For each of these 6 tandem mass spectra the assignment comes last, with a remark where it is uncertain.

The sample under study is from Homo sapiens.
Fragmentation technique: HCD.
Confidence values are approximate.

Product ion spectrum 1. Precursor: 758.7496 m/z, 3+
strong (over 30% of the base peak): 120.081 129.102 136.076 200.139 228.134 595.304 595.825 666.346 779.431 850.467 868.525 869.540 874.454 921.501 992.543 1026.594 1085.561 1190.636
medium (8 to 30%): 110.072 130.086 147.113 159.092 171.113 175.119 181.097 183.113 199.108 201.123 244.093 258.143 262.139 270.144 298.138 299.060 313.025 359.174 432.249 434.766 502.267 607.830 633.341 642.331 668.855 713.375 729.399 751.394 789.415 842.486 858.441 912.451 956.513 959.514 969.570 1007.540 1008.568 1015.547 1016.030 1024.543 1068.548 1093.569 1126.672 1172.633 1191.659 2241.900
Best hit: LNVMRIINEPTAAAIAYGLDK as its M+1 isotope - high, 90%
Mods: none
Protein match: Endoplasmic reticulum chaperone BiP (HSPA5, P11021)
Organism: Homo sapiens
Peaks accounted for:
ion	m/z
y1-H2O	129.102
y1-NH3	130.086
imm. Y	136.076
y1	147.113
internal-GL	171.113
internal-PT-H2O	181.097
internal-PT	199.108
a2	200.139
b2	228.134
internal-NE	244.093
y2	262.139
internal-PTA	270.144
y4	432.249
y5	595.304
y12++	595.825
y6	666.346
y7	779.431
y8	850.467
y9	921.501
y10	992.543
y12-H2O	1172.633
y12	1190.636

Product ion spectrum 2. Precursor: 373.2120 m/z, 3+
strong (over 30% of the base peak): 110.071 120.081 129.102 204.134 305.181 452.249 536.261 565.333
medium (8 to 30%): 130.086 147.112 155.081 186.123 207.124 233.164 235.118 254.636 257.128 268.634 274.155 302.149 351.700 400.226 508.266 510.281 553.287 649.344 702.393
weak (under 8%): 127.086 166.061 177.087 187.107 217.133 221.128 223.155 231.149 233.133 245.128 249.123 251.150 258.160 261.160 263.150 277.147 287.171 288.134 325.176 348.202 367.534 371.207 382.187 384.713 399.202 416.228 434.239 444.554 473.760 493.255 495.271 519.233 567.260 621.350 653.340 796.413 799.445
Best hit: [Carbamyl]-KFPHLFTGK - very high, 99%
Mods: carbamylation on the N-terminus
Peaks accounted for:
ion	m/z
imm. H	110.071
imm. F	120.081
y1-H2O	129.102
y1-NH3	130.086
y1	147.112
y2-H2O	186.123
y2-NH3	187.107
y2	204.134
internal-PH-CO	207.124
internal-FP-CO	217.133
internal-FT-CO	221.128
internal-HL-CO	223.155
internal-LF-CO	233.164
internal-PH	235.118
internal-FP	245.128
internal-FT	249.123
internal-HL	251.150
internal-LF	261.160
b4-NH3++	268.634
b4++	277.147
y3-H2O	287.171
b2-NH3	302.149
y3	305.181
b5-NH3++	325.176
internal-PHL	348.202
y6++	351.700
p-NH3+++	367.534
internal-FPH	382.187
b3-NH3	399.202
y7++	400.226
b3	416.228
y4-H2O	434.239
y4	452.249
y8++	473.760
internal-FPHL	495.271
b4-NH3	536.261
b4	553.287
y5	565.333
b5-NH3	649.344
internal-PHLFTG	653.340
y6	702.393
b6-NH3	796.413
y7	799.445

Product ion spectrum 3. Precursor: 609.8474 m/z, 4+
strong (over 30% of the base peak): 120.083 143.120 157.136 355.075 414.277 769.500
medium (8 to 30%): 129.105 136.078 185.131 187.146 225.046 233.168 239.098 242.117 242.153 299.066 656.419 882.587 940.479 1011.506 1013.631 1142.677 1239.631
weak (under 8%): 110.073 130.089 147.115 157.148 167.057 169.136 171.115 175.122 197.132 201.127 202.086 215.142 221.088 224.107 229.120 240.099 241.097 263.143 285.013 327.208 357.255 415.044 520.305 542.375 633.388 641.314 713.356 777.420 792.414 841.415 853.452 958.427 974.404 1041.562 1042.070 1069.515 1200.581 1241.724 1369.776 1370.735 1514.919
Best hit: unassigned

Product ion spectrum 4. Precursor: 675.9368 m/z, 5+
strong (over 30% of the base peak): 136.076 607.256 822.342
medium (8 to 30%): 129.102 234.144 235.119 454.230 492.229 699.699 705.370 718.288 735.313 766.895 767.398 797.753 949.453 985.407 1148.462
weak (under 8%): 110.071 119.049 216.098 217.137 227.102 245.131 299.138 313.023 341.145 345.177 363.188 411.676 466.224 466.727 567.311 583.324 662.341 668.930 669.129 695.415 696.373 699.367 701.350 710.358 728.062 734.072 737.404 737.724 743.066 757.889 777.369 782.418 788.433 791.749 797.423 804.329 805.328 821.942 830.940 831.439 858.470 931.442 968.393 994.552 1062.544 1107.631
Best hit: [Acetyl]-YLHRMGIVHRDLKPENLLYYSQDEESK - high, 90%
Mods: acetylation on the N-terminus
Protein match: Calcium/calmodulin-dependent protein kinase type 1D (CAMK1D, Q8IU85)
Organism: Homo sapiens
Peaks accounted for:
ion	m/z
imm. H	110.071
y1-H2O	129.102
imm. Y	136.076
internal-SQ	216.098
internal-PE	227.102
y2	234.144
internal-PEN	341.145
y3-H2O	345.177
y3	363.188
y7++	411.676
internal-PENL	454.230
y4	492.229
internal-PENLL	567.311
y5	607.256
y6-NH3	718.288
y6	735.313
b12++	767.398
b19+++	797.753
y7-H2O	804.329
y7-NH3	805.328
y7	822.342
y8-NH3	968.393
y8	985.407
y9	1148.462

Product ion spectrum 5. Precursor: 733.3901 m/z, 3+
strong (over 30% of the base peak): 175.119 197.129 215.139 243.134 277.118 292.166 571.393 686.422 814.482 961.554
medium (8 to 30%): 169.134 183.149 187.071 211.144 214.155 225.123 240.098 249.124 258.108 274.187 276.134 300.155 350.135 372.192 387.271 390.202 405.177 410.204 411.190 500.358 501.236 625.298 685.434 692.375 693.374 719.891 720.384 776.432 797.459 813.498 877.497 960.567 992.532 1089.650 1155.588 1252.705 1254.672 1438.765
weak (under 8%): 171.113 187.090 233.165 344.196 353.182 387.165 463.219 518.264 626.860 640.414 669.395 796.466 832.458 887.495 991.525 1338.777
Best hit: ELFEQLGEYKFQN[Deamidated]ALLVR - very high, 98%
Mods: deamidation on N13
Protein match: Albumin (ALB, P02768)
Organism: Homo sapiens
Peaks accounted for:
ion	m/z
internal-LG	171.113
y1	175.119
internal-GE	187.071
a2	215.139
b2-H2O	225.123
internal-EQ-H2O	240.098
b2	243.134
internal-FE-CO	249.124
internal-EQ	258.108
y2	274.187
internal-FQ	276.134
internal-FE	277.118
internal-YK	292.166
internal-LGE	300.155
internal-GEY	350.135
b3-H2O	372.192
internal-FEQ-H2O	387.165
y3	387.271
b3	390.202
internal-FEQ	405.177
internal-LGEY	463.219
y4	500.358
b4-H2O	501.236
internal-LFEQ	518.264
y5	571.393
y10++	626.860
y6-NH3	669.395
y6	686.422
y12++	719.891
y13++	776.432
y7-NH3	797.459
y7	814.482
y8	961.554
y9	1089.650
y10	1252.705
y12	1438.765

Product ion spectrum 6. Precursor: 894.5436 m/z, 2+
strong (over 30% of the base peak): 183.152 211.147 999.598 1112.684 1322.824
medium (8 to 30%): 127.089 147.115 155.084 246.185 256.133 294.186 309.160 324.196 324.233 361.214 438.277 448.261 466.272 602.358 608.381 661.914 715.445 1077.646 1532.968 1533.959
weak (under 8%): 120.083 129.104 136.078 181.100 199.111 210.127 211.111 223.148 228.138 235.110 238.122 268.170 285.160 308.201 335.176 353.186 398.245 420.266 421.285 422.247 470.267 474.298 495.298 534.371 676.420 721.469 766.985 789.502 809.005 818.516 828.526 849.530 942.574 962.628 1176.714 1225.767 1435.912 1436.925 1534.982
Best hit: GPTPLPIIGNILQLDVK - very high, 99%
Mods: none
Protein match: Cytochrome P450 2C18 (CYP2C18, P33260)
Organism: Homo sapiens
Peaks accounted for:
ion	m/z
a2	127.089
y1-H2O	129.104
y1	147.115
b2	155.084
internal-PT-H2O	181.100
internal-PL-CO	183.152
internal-PT	199.111
internal-PL	211.147
a3	228.138
b3-H2O	238.122
y2	246.185
b3	256.133
internal-IGN	285.160
internal-PLP	308.201
internal-LPI	324.233
b4-H2O	335.176
b4	353.186
y3	361.214
internal-IIGN	398.245
internal-PLPI	421.285
a5	438.277
b5-H2O	448.261
b5	466.272
internal-LQLD	470.267
y4	474.298
internal-PIIGN	495.298
internal-PLPII	534.371
y5	602.358
internal-PIIGNI	608.381
y12++	661.914
y6	715.445
y14++	766.985
b8	789.502
y7	828.526
y8	942.574
y9	999.598
y10	1112.684
y11	1225.767
y12	1322.824
y13	1435.912
y13 M+1	1436.925
y14	1532.968
y14 M+1	1533.959